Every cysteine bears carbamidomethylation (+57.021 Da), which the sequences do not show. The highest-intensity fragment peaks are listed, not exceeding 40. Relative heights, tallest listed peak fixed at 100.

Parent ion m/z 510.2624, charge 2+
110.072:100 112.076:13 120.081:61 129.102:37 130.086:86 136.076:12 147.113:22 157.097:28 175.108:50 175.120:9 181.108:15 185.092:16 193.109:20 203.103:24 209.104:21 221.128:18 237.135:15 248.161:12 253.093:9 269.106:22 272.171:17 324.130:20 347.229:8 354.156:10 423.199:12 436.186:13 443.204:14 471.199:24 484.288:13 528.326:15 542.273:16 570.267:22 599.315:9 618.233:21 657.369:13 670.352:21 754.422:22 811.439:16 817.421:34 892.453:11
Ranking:
  TTFADHVTK - 99%
Modifications: none
Formula: C45H70N12O15
Calculated monoisotopic mass: 1018.5084 Da
Precursor error: +1.8 ppm
Bonds covered: 7 of 8
Labelled peaks:
147.11  y1+
248.16  y2+
347.23  y3+
484.29  y4+
599.32  y5+
670.35  y6+
817.42  y7+
203.10  b2+
129.10  y1-H2O+
130.09  y1-NH3+
185.09  b2-H2O+
175.11  a2+
237.14  internal HV
253.09  internal DH
324.13  internal ADH
423.20  internal ADHV
471.20  internal FADH
110.07  imm(H)
120.08  imm(F)

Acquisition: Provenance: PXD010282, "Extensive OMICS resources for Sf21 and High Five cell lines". The study covers Spodoptera frugiperda and Trichoplusia ni. Recorded for this sample: strain: Sf21; material: cells; extract: tryptic peptides, high pH reversed-phase prefractionated; method: MaxQuant Andromeda peak list, HCD FTMS. Proteins were cut into peptides with trypsin. The software merged each recognised isotope cluster into one peak at charge 1.